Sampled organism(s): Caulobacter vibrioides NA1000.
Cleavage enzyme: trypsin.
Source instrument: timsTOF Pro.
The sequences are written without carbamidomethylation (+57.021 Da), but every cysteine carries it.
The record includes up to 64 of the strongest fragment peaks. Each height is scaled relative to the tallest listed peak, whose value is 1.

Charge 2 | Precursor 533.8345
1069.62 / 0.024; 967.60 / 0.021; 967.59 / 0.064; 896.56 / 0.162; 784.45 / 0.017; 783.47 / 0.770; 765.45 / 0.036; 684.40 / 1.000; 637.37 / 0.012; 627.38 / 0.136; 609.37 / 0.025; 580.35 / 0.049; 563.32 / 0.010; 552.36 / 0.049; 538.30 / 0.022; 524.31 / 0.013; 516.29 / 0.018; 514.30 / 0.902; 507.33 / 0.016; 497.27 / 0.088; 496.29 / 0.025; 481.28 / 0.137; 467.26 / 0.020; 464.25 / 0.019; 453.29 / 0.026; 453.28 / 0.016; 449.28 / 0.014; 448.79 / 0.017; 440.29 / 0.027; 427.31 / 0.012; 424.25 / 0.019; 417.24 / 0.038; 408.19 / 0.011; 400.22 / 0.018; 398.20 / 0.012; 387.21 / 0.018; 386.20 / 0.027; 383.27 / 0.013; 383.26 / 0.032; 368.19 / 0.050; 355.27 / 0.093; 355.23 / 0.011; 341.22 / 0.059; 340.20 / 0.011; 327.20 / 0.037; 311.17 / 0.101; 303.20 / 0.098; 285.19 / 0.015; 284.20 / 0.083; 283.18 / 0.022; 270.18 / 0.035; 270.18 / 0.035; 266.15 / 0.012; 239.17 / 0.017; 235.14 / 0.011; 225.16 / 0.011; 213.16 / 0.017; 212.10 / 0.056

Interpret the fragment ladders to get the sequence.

In neutral form, the 2+ precursor at m/z 533.8345 has a mass of 1065.654 Da.

y-ion series, C-terminus onward, starting at 19.018 (water plus a proton):
y? 303.20: +284.18 = maybe K + R; order not shown
y? 417.24: +114.04 = N
y? 514.30: +97.06 = P
y? 627.38: +113.08 = L/I
y? 684.40: +57.02 = G
y? 783.47: +99.07 = V
y? 896.56: +113.09 = L/I
y? 967.59: +71.03 = A
Remaining mass between the last y ion and MH+: 99.07 = V

In the b series, reading runs from the N-terminus and begins at a proton (1.007):
b? 284.20: +283.19 = an unread stretch
b? 383.26: +99.06 = V
b? 440.29: +57.03 = G

Together the steps give VALVGLPN<284.18>, with each open stretch written as its mass. L stands for leucine or isoleucine, which have the same mass.

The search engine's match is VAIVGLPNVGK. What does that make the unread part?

284.18: VGK, 284.185 by calculation
The peptide's calculated mass is 1065.655 Da.

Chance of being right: 0.99
Peaks accounted for: 303.20 [y3], 417.24 [y4], 514.30 [y5], 627.38 [y6], 684.40 [y7], 783.47 [y8], 896.56 [y9], 967.59 [y10], 284.20 [b3], 383.26 [b4], 440.29 [b5], 285.19 [y3-H2O], 400.22 [y4-NH3], 497.27 [y5-NH3], 355.27 [a4], 212.10 [internal PN], 213.16 [internal IV], 311.17 [internal PNV], 341.22 [internal AIVG], 368.19 [internal PNVG], 424.25 [internal LPNV]